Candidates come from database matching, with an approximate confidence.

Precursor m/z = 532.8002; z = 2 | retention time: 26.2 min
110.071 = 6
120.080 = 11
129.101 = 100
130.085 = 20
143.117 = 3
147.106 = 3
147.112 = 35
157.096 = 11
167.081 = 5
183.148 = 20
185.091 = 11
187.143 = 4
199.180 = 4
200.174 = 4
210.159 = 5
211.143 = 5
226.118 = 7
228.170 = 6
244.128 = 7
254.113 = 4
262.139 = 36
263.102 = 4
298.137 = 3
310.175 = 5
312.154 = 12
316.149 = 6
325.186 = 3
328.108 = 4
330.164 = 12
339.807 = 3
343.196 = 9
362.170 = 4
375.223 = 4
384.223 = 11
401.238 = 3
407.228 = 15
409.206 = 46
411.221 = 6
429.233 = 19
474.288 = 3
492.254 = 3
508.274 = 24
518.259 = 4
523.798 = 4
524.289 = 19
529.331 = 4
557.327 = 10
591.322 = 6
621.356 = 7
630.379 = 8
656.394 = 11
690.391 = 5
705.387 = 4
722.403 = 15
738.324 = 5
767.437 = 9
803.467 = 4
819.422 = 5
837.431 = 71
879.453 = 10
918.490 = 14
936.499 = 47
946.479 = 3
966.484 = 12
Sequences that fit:
1. KVDTIVFDK - 99%
Chemical formula: C49H81N11O15
Matched intensity: 75%
From protein: Copper-exporting ATPase (Fjoh_2536, A5FGV9)
Residues: 493-501
Peptide ends: one end was not made by the enzyme
Residues the ladder does not order: none
Interpreted peaks:
* 120.08 = imm. F
* 129.10 = y1-H2O+
* 130.09 = y1-NH3+
* 147.11 = y1+
* 200.17 = a2+
* 210.16 = b2-H2O+
* 211.14 = b2-NH3+
* 228.17 = b2+
* 244.13 = y2-H2O+
* 262.14 = y2+
* 263.10 = internal FD
* 298.14 = internal VDT-H2O
* 312.15 = internal DTI-H2O
* 316.15 = internal VDT
* 325.19 = b3-H2O+
* 330.16 = internal DTI
* 343.20 = b3+
* 362.17 = internal VFD
* 409.21 = y3+
* 429.23 = internal VDTI
* 508.27 = y4+
* 523.80 = p-H2O++
* 524.29 = p-NH3++
* 529.33 = a5+
* 557.33 = b5+
* 621.36 = y5+
* 656.39 = b6+
* 722.40 = y6+
* 803.47 = b7+
* 819.42 = y7-H2O+
* 837.43 = y7+
* 918.49 = b8+
* 936.50 = y8+

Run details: Derived from Flavobacterium johnsoniae UW101. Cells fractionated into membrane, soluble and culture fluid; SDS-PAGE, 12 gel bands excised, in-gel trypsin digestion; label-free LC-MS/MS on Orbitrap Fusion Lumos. Sample conditions: strain: UW101; material: soluble fraction; extract: SDS-PAGE gel bands, trypsin digest. The proteins were cleaved with trypsin. Mass spectrometer: Orbitrap Fusion Lumos.